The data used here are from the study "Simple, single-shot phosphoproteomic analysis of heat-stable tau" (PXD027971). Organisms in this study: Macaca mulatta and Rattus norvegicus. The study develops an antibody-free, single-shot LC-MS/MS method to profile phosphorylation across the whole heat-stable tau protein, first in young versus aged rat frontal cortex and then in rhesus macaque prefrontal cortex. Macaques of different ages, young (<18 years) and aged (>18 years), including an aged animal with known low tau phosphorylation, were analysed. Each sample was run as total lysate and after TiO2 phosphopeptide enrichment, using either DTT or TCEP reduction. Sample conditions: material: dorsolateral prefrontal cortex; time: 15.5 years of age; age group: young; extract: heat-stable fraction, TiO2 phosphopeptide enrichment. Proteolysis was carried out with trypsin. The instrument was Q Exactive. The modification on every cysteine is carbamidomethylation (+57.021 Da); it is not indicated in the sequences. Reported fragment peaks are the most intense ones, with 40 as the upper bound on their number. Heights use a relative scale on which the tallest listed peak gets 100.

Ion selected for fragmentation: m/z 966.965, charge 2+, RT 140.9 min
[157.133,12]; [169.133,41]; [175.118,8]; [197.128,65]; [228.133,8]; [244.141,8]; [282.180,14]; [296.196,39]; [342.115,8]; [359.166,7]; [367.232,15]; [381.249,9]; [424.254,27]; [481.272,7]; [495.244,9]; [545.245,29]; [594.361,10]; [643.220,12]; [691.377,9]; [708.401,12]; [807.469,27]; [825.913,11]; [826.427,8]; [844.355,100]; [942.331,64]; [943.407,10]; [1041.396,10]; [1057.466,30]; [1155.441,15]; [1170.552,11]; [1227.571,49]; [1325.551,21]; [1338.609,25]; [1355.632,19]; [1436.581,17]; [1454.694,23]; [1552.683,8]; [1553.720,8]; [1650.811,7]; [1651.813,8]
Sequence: AIPVVQGLNVPSDWDS[Phospho]R
Conf.: high
Close rivals: none close
Theoretical neutral mass: 1931.9142 Da; Intensity explained: 85%; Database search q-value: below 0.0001; Source protein: Osteopontin isoform a (SPP1, F7F5M6); Protein's organism: Macaca mulatta; Observed mass: 1931.915 Da
Peak assignments:
[157.133,12] (a2); [169.133,41] (internal-PV-28); [175.118,8] (y1); [197.128,65] (internal-PV); [228.133,8] (internal-VQ); [244.141,8] (y2-98); [282.180,14] (b3); [296.196,39] (internal-PVV); [342.115,8] (y2); [359.166,7] (y3-98); [367.232,15] (unknown); [381.249,9] (b4); [424.254,27] (internal-PVVQ); [481.272,7] (internal-PVVQG); [495.244,9] (unknown); [545.245,29] (y4-98); [594.361,10] (internal-PVVQGL); [643.220,12] (y4); [691.377,9] (unknown); [708.401,12] (unknown); [807.469,27] (unknown); [825.913,11] (y15-98^2); [826.427,8] (unknown); [844.355,100] (y7-98); [942.331,64] (y7); [943.407,10] (unknown); [1041.396,10] (y8); [1057.466,30] (y9-98); [1155.441,15] (y9); [1170.552,11] (y10-98); [1227.571,49] (y11-98); [1325.551,21] (y11); [1338.609,25] (unknown); [1355.632,19] (y12-98); [1436.581,17] (y12-17); [1454.694,23] (y13-98); [1552.683,8] (y13); [1553.720,8] (unknown); [1650.811,7] (y15-98); [1651.813,8] (y15-98+i)